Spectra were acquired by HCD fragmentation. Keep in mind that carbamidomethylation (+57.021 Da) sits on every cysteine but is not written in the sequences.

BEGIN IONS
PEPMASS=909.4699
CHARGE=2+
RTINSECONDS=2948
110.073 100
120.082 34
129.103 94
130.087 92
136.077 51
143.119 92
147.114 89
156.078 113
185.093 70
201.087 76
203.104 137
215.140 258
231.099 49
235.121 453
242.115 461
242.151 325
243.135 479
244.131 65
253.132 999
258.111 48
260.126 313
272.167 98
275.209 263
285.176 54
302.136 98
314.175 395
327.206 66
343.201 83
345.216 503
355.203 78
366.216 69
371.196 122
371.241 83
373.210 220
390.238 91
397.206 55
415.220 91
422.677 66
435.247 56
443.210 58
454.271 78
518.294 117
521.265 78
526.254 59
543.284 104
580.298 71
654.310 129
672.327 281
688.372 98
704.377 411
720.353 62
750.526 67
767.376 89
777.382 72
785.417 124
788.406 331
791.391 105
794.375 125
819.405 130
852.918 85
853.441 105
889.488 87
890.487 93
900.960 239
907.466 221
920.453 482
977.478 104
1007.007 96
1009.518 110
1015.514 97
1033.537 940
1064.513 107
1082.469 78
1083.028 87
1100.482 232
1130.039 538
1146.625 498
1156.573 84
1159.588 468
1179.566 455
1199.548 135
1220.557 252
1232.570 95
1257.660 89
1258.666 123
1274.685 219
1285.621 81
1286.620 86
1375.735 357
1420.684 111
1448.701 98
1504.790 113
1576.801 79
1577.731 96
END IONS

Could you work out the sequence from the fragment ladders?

With m/z 909.4699 and charge 2+, the precursor has a neutral mass of 1816.925 Da.

Take water plus a proton (19.018) as the start and read the y series from the C-terminus:
y1 147.114: +128.096 = K
y2 275.209: +128.095 = K
y3 390.238: +115.029 = D
y4 518.294: +128.056 = Q
y5 704.377: +186.083 = W
y6 819.405: +115.028 = D
y7 920.453: +101.048 = T
y8 1033.537: +113.084 = L/I
y9 1146.625: +113.088 = L/I
y10 1274.685: +128.060 = Q
y11 1375.735: +101.050 = T
y12 1504.790: +129.055 = E
From the end of the y ladder to the whole peptide (MH+): 313.14 = unidentified residues

Series: b; read from: N-terminus; start: a proton (1.007):
b2 243.135: +242.128 = a gap, perhaps E + L/I, or K + N
b3 314.175: +71.040 = A
b4 443.210: +129.035 = E
b6 672.327: +229.117 = a gap, perhaps Q + T
b7 785.417: +113.090 = L/I

What the steps support is <242.128>AETQLLTDWQDKK; they leave the rest open. Read L as L or I.

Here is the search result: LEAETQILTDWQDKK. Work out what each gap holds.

LE accounts for the 242.128 gap (calc. 242.127).
Total: 1816.921 Da calculated, 1816.925 Da from the precursor.

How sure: 0.99
Peak assignments:
ion	m/z
y8	1033.537
y9	1146.625
y7	920.453
b2	243.135
y5	704.377
b3	314.175
y11	1375.735
y13^2+	788.406
int. QI	242.151
b6	672.327
y2	275.209
a2	215.140
precursor-17^2+	900.960
y3-17	373.210
y10	1274.685
int. ET-28	203.104
y6	819.405
b6-18	654.310
b7	785.417
y10-17 isotope	1258.666
y4	518.294
y12	1504.790
int. AET	302.136
y11^2+	688.372
y8-18	1015.514
y1-18	129.103
y1-17	130.087
y3	390.238
a4	415.220
y1	147.114
y10-17	1257.660
y14^2+	852.918
int. TQI	343.201
int. EA	201.087
int. DK	244.131
b5-18	526.254
b4	443.210
int. ET	231.099